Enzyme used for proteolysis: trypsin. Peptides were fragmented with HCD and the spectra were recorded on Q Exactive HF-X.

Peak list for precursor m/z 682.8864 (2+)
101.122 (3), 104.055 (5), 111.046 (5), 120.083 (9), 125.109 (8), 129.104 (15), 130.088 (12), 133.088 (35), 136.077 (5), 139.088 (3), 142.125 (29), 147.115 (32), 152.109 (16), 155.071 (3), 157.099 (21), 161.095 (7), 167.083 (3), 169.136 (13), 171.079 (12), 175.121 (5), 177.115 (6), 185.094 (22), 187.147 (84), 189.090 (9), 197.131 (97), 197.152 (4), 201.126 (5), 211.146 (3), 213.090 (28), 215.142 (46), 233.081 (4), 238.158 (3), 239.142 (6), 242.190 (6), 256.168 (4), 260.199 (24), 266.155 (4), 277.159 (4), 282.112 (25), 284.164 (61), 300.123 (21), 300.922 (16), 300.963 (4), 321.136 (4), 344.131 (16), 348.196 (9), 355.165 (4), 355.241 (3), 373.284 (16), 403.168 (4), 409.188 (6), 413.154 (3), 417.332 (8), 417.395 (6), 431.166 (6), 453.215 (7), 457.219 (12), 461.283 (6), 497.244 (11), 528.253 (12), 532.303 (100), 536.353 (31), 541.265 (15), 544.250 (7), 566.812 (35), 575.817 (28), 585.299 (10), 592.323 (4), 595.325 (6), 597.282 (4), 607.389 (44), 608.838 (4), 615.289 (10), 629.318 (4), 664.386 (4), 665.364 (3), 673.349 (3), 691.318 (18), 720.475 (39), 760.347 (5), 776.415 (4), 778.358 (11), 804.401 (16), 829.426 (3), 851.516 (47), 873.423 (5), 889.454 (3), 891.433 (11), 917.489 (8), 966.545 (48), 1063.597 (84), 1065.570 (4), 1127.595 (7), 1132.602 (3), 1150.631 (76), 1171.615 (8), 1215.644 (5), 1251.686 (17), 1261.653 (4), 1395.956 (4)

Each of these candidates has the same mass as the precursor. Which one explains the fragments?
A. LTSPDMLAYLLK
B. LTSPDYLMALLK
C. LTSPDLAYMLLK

Result: A, LTSPDMLAYLLK.

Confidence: confident
Assignments: 147.115 (y1), 260.199 (y2), 373.284 (y3), 536.353 (y4), 607.389 (y5), 720.475 (y6), 851.516 (y7), 966.545 (y8), 1063.597 (y9), 532.303 (y9^2), 1150.631 (y10), 575.817 (y10^2), 1251.686 (y11), 215.142 (b2), 829.426 (b8), 129.104 (y1-H2O), 130.088 (y1-NH3), 242.190 (y2-H2O), 566.812 (y10-H2O^2), 197.131 (b2-H2O), 284.164 (b3-H2O), 187.147 (a2), 157.099 (internal-SP-CO), 161.095 (internal-TS-CO), 167.083 (internal-SP-H2O), 171.079 (internal-TS-H2O), 185.094 (internal-SP), 189.090 (internal-TS), 213.090 (internal-PD), 277.159 (internal-YL), 282.112 (internal-SPD-H2O), 300.123 (internal-SPD), 344.131 (internal-PDM), 348.196 (internal-LAY), 431.166 (internal-SPDM), 457.219 (internal-PDML), 461.283 (internal-LAYL), 528.253 (internal-PDMLA), 691.318 (internal-PDMLAY), 104.055 (imm M), 136.077 (imm Y)